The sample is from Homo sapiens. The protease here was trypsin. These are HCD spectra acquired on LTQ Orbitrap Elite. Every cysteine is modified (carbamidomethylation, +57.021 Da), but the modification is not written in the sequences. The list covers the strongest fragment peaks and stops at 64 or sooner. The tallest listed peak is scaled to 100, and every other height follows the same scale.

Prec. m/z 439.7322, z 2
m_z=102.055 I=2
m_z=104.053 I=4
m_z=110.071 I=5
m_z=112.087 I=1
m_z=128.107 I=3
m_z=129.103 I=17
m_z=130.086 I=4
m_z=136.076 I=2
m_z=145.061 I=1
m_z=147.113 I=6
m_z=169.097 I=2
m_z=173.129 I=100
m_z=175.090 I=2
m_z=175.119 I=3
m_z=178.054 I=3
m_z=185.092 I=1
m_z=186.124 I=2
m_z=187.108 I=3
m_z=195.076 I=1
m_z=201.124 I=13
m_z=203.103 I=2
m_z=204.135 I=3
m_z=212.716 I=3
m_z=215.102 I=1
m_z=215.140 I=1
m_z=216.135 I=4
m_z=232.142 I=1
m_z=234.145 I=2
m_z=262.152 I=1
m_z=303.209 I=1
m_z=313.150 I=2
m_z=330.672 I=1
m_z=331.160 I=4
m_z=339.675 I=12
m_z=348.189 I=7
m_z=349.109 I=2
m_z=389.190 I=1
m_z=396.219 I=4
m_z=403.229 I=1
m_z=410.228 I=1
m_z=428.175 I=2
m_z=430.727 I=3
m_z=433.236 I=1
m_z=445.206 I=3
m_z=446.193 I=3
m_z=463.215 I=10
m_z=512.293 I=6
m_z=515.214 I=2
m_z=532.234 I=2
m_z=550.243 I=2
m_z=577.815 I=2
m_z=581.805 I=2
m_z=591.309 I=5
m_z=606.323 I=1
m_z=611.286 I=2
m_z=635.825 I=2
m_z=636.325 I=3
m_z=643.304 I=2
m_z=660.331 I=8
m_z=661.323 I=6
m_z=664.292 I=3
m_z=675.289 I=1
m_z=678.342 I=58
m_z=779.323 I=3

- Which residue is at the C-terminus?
  Lysine [K].

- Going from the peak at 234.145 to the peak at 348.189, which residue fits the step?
  The match is asparagine (N): gap 114.044, residue mass 114.043.

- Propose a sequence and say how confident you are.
  * SISKDNSK | 99%

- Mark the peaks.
  129.103 [y1-H2O+] | 130.086 [y1-NH3+] | 147.113 [y1+] | 173.129 [a2+] | 201.124 [b2+] | 216.135 [y2-H2O+] | 234.145 [y2+] | 330.672 [y6-H2O++] | 331.160 [y3-NH3+] | 339.675 [y6++] | 348.189 [y3+] | 396.219 [y7++] | 430.727 [p-H2O++] | 445.206 [y4-H2O+] | 446.193 [y4-NH3+] | 463.215 [y4+] | 591.309 [y5+] | 660.331 [y6-H2O+] | 661.323 [y6-NH3+] | 678.342 [y6+]

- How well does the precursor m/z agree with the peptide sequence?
  The computed m/z is 439.7325; the error is therefore -0.8 ppm.

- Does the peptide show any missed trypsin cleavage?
  1 found, after K4.

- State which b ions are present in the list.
  b2.

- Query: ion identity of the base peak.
  m/z 173.129: a2+, the first 2 residues (SI), charge 1+, minus CO.